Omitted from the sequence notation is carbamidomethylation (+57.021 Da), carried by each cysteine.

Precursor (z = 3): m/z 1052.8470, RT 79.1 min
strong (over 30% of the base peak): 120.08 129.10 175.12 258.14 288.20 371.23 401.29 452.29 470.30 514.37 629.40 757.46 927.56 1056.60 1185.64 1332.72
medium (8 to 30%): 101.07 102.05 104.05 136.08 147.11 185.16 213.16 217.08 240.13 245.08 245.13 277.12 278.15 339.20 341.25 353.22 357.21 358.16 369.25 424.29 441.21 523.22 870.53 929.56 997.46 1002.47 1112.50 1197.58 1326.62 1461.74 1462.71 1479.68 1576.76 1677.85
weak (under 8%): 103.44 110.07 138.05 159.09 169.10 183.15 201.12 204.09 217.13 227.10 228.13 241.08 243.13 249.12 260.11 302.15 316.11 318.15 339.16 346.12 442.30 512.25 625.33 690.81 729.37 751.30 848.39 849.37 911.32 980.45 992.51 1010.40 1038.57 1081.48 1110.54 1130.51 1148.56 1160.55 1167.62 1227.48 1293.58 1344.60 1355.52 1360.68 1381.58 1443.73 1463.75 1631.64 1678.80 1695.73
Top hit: EKIVPFYN(deam)GGNCVTDEFEEGIQDIILR
ID confidence: 0.95
Also possible: none
Chemical formula: C140H214N34O47S | Monoisotopic mass: 3155.5121 Da | Error: +2.2 ppm | Cleavages seen: 18 of 26 | Source protein: BAG family molecular chaperone regulator 5 (BAG5, Q9UL15) | Protein positions: 107-133 | Organism: Homo sapiens | Neutral mass: 3155.519 Da | Stretches of unproven order: E1-K2, P5-N8, G9-C12, T14-D15
Identified fragments: 927.56 [y8], 470.30 [b4], 757.46 [y6], 1056.60 [y9], 1185.64 [y10], 175.12 [y1], 452.29 [b4-H2O], 401.29 [y3], 288.20 [y2], 514.37 [y4], 629.40 [y5], 1332.72 [y11], 258.14 [b2], 120.08 [Imm-F], 371.23 [b3], 523.22 [internal-PFYN(deam)], 240.13 [b2-H2O], 245.13 [internal-PF], 870.53 [y7], 353.22 [b3-H2O], 277.12 [internal-EF], 217.08 [internal-TD], 185.16 [internal-IV-CO], 136.08 [Imm-Y], 245.08 [internal-DE], 101.07 [Imm-Q], 1461.74 [y12], 1479.68 [b13], 341.25 [internal-KIV], 213.16 [internal-IV], 102.05 [a1], 260.11 [internal-CV], 249.12 [internal-EF-CO], 346.12 [internal-TDE], 848.39 [b15 2+], 690.81 [b12 2+], 217.13 [internal-PF-CO], 442.30 [a4], 1167.62 [y10-H2O], 201.12 [internal-VT], 1443.73 [y12-H2O], 316.11 [internal-EEG], 992.51 [b8]

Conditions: The sample under study is from Homo sapiens. Recorded for this sample: material: ejaculated spermatozoa. The digestion used trypsin. Fragmented by HCD.